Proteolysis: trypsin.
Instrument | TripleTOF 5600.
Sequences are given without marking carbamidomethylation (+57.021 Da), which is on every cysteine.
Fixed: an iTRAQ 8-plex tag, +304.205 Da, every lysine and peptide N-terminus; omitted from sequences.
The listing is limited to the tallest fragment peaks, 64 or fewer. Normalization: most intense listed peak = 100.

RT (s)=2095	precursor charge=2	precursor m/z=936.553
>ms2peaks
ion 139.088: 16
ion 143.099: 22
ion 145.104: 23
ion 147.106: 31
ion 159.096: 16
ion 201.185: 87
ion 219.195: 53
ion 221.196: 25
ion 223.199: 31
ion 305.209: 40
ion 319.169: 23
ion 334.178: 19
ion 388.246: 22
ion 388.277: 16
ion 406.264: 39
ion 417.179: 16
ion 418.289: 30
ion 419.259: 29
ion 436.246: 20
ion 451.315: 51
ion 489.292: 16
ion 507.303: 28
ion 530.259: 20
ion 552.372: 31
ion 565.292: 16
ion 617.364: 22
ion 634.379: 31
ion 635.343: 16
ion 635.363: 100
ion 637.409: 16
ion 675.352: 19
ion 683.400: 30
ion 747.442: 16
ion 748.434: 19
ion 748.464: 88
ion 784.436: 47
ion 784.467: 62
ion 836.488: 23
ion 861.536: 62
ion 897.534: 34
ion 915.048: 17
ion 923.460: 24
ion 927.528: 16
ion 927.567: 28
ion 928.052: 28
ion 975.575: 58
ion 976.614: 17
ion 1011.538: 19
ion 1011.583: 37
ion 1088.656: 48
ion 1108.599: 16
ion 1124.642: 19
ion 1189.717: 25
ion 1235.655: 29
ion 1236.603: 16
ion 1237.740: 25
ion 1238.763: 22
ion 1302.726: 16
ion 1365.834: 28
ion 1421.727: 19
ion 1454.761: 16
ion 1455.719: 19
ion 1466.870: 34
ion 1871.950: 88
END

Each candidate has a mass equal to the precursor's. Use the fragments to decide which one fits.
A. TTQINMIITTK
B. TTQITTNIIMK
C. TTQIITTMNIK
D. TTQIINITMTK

D
Per candidate, the matched b and y ions number 10 for A, 9 for B, 11 for C and 17 for D.

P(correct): 0.99
Peaks accounted for:
* 406.26 = b1+
* 451.32 = y1+
* 489.29 = b2-H2O+
* 507.30 = b2+
* 552.37 = y2+
* 617.36 = b3-H2O+
* 635.36 = b3+
* 683.40 = y3+
* 748.46 = b4+
* 784.47 = y4+
* 861.54 = b5+
* 897.53 = y5+
* 927.57 = precursor-H2O++
* 928.05 = precursor-NH3++
* 975.58 = b6+
* 1011.58 = y6+
* 1088.66 = b7+
* 1189.72 = b8+
* 1237.74 = y8+
* 1302.73 = b9-H2O+
* 1365.83 = y9+
* 1466.87 = y10+